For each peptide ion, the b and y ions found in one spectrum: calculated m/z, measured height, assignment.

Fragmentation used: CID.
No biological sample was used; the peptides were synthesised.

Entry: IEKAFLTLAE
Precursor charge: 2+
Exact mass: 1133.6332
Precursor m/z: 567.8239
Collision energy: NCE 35
m/e	Relative	assignment
219.098	43.0	y2
243.134	18.0	b2
332.182	22.0	y3
371.229	12.0	b3
402.237	1.0	b7^2
433.229	61.0	y4
442.266	16.0	b4
446.761	2.0	y8^2
458.779	28.0	b8^2
494.297	74.0	b9^2
511.282	3.0	y9^2
546.313	48.0	y5
589.334	47.0	b5
693.382	18.0	y6
702.419	100.0	b6
764.419	19.0	y7
803.466	56.0	b7
892.514	63.0	y8
916.550	89.0	b8
987.587	61.0	b9
1021.556	8.0	y9

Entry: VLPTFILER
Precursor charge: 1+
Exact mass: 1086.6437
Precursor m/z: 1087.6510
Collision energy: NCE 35
m/e	Relative	assignment
310.213	2.0	b3
411.260	4.1	b4
417.246	16.3	y3
530.330	29.6	y4
558.329	71.4	b5
671.413	100.0	b6
677.398	24.5	y5
778.446	8.2	y6
784.497	18.4	b7
875.499	68.4	y7
913.539	18.4	b8
988.583	6.1	y8

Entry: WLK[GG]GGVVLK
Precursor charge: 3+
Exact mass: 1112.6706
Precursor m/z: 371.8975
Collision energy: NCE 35
m/e	Relative	assignment
147.113	4.0	y1
180.136	6.0	y3^2
229.670	2.0	y4^2
258.181	4.0	y5^2
260.197	8.0	y2
271.658	32.0	b3^2
286.692	3.0	y6^2
300.171	20.0	b2
328.679	13.0	b5^2
359.265	30.0	y3
378.214	18.0	b6^2
407.761	100.0	y7^2
427.748	3.0	b7^2
458.334	4.0	y4
464.303	23.0	y8^2
484.290	2.0	b8^2
515.355	4.0	y5
542.309	1.0	b3
572.377	13.0	y6
755.420	2.0	b6

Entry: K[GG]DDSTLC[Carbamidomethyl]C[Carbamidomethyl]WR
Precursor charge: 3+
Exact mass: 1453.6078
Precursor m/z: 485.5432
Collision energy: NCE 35
m/e	Relative	assignment
175.119	3.0	y1
261.118	4.0	y3^2
331.143	1.0	b5^2
341.133	27.0	y4^2
358.172	2.0	b2
361.198	9.0	y2
387.685	18.0	b6^2
397.675	15.0	y5^2
448.199	7.0	y6^2
467.700	29.0	b7^2
473.199	100.0	b3
521.229	20.0	y3
547.716	5.0	b8^2
549.229	2.0	y8^2
560.231	4.0	b4
606.742	2.0	y9^2
640.755	4.0	b9^2
661.279	19.0	b5
681.260	50.0	y4
774.363	11.0	b6
794.344	2.0	y5

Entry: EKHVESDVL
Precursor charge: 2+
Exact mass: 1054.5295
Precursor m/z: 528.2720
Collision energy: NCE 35
m/e	Relative	assignment
231.170	8.0	y2
258.145	3.0	b2
355.677	4.0	b6^2
395.204	8.0	b3
399.703	1.0	y7^2
413.190	16.0	b7^2
433.229	4.0	y4
462.725	100.0	b8^2
494.272	11.0	b4
562.272	4.0	y5
623.315	8.0	b5
661.340	2.0	y6
710.347	3.0	b6
798.399	8.0	y7
825.374	12.0	b7
924.442	9.0	b8
926.494	1.0	y8

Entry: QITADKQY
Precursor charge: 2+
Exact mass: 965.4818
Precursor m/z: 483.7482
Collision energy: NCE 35
m/e	Relative	assignment
182.081	51.4	y1
242.150	16.2	b2
310.140	10.8	y2
312.653	2.7	y5^2
343.198	5.4	b3
363.177	32.4	y6^2
393.211	100.0	b7^2
414.235	2.7	b4
419.719	8.1	y7^2
438.235	43.2	y3
529.262	5.4	b5
553.262	27.0	y4
624.299	16.2	y5
657.357	16.2	b6
725.346	64.8	y6
785.415	18.9	b7
838.430	5.4	y7

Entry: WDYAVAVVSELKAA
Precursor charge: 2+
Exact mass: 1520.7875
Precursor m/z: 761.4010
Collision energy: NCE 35
m/e	Relative	assignment
289.187	5.0	y3
402.271	4.0	y4
529.316	7.0	y11^2
531.314	7.0	y5
536.214	5.0	b4
610.848	3.0	y12^2
618.346	30.0	y6
635.282	19.0	b5
668.361	6.0	y13^2
681.359	37.0	b12^2
706.320	19.0	b6
716.877	100.0	b13^2
717.414	94.0	y7
805.388	65.0	b7
816.483	8.0	y8
887.520	17.0	y9
904.456	52.0	b8
986.588	6.0	y10
991.488	9.0	b9
1120.531	4.0	b10
1233.615	27.0	b11
1361.710	21.0	b12

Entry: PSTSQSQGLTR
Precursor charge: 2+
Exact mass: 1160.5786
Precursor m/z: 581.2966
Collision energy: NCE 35
m/e	Relative	assignment
175.119	8.0	y1
185.092	8.0	b2
276.167	18.0	y2
286.140	6.0	b3
287.669	3.0	y5^2
373.172	9.0	b4
389.251	6.0	y3
395.214	5.0	y7^2
438.730	5.0	y8^2
446.272	56.0	y4
489.254	23.0	y9^2
501.230	17.0	b5
532.770	7.0	y10^2
574.331	26.0	y5
661.363	100.0	y6
716.321	11.0	b7
773.342	3.0	b8
789.421	47.0	y7
876.453	62.0	y8
886.427	12.0	b9
977.501	57.0	y9
987.474	15.0	b10
1064.533	33.0	y10

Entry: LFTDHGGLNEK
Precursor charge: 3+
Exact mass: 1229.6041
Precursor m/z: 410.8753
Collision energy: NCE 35
m/e	Relative	assignment
261.160	11.0	b2
377.696	6.0	y7^2
435.209	1.0	y8^2
477.234	4.0	b4
485.733	100.0	y9^2
559.267	22.0	y10^2
560.304	23.0	y5
617.325	2.0	y6

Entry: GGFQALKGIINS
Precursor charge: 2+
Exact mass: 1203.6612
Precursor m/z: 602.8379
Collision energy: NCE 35
m/e	Relative	assignment
220.093	9.0	y2
262.119	2.0	b3
316.192	6.0	y6^2
333.177	10.0	y3
390.177	2.0	b4
436.753	3.0	b9^2
446.261	1.0	y4
461.214	6.0	b5
472.282	4.0	y9^2
493.295	24.0	b10^2
503.282	9.0	y5
545.816	20.0	y10^2
550.317	75.0	b11^2
574.298	100.0	b6
631.377	8.0	y6
702.393	9.0	b7
744.461	9.0	y7
759.415	3.0	b8
815.499	7.0	y8
872.499	50.0	b9
943.557	2.0	y9
985.583	56.0	b10

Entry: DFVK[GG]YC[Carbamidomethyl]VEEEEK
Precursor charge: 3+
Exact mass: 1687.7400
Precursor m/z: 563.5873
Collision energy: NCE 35
m/e	Relative	assignment
263.103	14.0	b2
362.171	6.0	b3
381.679	2.0	y6^2
461.695	5.0	y7^2
464.205	4.0	b6^2
513.739	4.0	b7^2
534.241	4.0	y4
543.226	15.0	y8^2
604.309	5.0	b4
663.283	10.0	y5
664.295	58.0	y9^2
707.303	1.0	b10^2
713.830	100.0	y10^2
762.352	8.0	y6
767.372	5.0	b5
771.824	1.0	b11^2
787.364	2.0	y11^2
927.403	1.0	b6

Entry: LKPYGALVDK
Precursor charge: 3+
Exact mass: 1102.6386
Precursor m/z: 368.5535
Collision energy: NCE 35
m/e	Relative	assignment
147.113	5.0	y1
181.108	5.0	y3^2
237.650	44.0	y4^2
242.186	15.0	b2
251.655	2.0	b4^2
262.140	14.0	y2
273.168	11.0	y5^2
280.166	2.0	b5^2
301.679	34.0	y6^2
315.684	18.0	b6^2
361.208	100.0	y3
421.760	3.0	b8^2
431.737	81.0	y8^2
474.292	62.0	y4
479.274	6.0	b9^2
495.785	36.0	y9^2
502.302	7.0	b4
545.329	10.0	y5
559.324	9.0	b5
602.351	11.0	y6
630.361	32.0	b6
743.445	5.0	b7